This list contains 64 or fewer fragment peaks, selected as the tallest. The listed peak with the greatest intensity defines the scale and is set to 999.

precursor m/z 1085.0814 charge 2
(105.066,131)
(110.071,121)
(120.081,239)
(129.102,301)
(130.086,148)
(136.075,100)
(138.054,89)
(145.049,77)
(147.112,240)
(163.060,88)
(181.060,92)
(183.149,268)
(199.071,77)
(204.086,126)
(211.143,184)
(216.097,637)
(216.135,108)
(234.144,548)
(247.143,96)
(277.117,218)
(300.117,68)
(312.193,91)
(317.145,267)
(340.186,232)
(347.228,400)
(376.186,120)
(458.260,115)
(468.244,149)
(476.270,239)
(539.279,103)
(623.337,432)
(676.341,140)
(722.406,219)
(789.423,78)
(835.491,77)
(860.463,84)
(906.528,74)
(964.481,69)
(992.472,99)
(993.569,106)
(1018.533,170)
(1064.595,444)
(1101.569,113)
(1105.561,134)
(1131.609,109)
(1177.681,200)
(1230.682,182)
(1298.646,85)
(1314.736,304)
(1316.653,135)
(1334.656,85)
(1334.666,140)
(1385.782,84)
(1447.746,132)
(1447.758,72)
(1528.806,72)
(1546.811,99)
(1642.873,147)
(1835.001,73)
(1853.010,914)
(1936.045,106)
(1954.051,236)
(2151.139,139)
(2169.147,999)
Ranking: {"SQTPIEQAHIASAIVFELSK": 0.99}
Modified residues: none
Precursor error: +0.2 ppm
Explained intensity: 83%
Bond coverage: 15 of 19
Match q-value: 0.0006
Order not fixed by the main ion series: S1-Q2, P4-I5, E6-Q7, A11-S12
Peak assignments:
(105.066,131) <none>
(110.071,121) <imm H>
(120.081,239) <imm F>
(129.102,301) <y_1-H2O>
(130.086,148) <y_1-NH3>
(136.075,100) <none>
(138.054,89) <none>
(145.049,77) <none>
(147.112,240) <y_1>
(163.060,88) <none>
(181.060,92) <none>
(183.149,268) <int(PI-CO)>
(199.071,77) <b_2-NH3>
(204.086,126) <none>
(211.143,184) <int(PI)>
(216.097,637) <b_2>
(216.135,108) <y_2-H2O>
(234.144,548) <y_2>
(247.143,96) <int(VF)>
(277.117,218) <int(FE)>
(300.117,68) <b_3-NH3>
(312.193,91) <int(TPI)>
(317.145,267) <b_3>
(340.186,232) <int(PIE)>
(347.228,400) <y_3>
(376.186,120) <int(VFE)>
(458.260,115) <y_4-H2O>
(468.244,149) <int(PIEQ)>
(476.270,239) <y_4>
(539.279,103) <int(PIEQA)>
(623.337,432) <y_5>
(676.341,140) <int(PIEQAH)>
(722.406,219) <y_6>
(789.423,78) <none>
(835.491,77) <y_7>
(860.463,84) <none>
(906.528,74) <y_8>
(964.481,69) <a_9>
(992.472,99) <b_9>
(993.569,106) <none>
(1018.533,170) <none>
(1064.595,444) <y_10>
(1101.569,113) <none>
(1105.561,134) <b_10>
(1131.609,109) <none>
(1177.681,200) <y_11>
(1230.682,182) <none>
(1298.646,85) <none>
(1314.736,304) <y_12>
(1316.653,135) <b_13-H2O>
(1334.656,85) <none>
(1334.666,140) <b_13>
(1385.782,84) <y_13>
(1447.746,132) <none>
(1447.758,72) <b_14>
(1528.806,72) <b_15-H2O>
(1546.811,99) <b_15>
(1642.873,147) <y_15>
(1835.001,73) <y_17-H2O>
(1853.010,914) <y_17>
(1936.045,106) <none>
(1954.051,236) <y_18>
(2151.139,139) <none>
(2169.147,999) <parent>

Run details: Enzyme used for proteolysis: trypsin. MS used: Q Exactive. Where isotope peaks gave a fragment's charge, it was converted to its singly charged m/z.